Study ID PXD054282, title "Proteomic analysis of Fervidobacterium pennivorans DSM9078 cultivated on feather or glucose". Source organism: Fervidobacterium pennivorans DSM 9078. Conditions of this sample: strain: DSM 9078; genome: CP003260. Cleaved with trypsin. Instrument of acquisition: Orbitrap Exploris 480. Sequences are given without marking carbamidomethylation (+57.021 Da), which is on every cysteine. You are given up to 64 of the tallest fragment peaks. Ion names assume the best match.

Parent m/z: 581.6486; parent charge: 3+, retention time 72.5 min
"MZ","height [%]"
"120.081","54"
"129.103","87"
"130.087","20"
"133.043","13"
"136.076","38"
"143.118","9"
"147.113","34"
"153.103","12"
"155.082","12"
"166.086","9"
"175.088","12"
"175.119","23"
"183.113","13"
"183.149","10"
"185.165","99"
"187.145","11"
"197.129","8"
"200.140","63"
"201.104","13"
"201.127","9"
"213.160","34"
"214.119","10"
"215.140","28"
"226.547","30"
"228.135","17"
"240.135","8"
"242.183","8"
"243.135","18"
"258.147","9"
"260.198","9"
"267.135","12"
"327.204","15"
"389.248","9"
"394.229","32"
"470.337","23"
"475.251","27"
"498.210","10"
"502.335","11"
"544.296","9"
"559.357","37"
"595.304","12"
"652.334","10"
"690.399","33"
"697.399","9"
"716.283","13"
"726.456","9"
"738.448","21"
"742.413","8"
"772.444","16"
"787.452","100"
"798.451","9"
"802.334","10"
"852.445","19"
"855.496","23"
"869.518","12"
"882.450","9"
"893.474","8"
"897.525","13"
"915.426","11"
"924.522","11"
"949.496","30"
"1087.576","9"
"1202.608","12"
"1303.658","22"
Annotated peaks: 147.113: y(1), 738.448: y(6), 924.522: y(8), 1087.576: y(9), 544.296: y(9)++, 1202.608: y(10), 1303.658: y(11), 652.334: y(11)++, 213.160: b(2), 327.204: b(3), 129.103: y(1)-H2O, 130.087: y(1)-NH3, 258.147: y(2)-H2O, 185.165: a(2), 136.076: immonium Y
Proposed peptide: LVNITDYDAHVLLEK
Est. probability: 99%
Other candidates: none found
Elemental formula: C79H127N19O25
Precursor error: -0.6 ppm
Bond coverage: 8 of 14
Observed mass: 1741.924 Da
Another precursor seems to contribute: IKNTGLVEVPMGITLR, charge 3, m/z 581.01; its peaks: 175.119: y(1), 502.335: y(4), 559.357: y(5), 690.399: y(6), 726.456: b(7), 787.452: y(7), 855.496: b(8)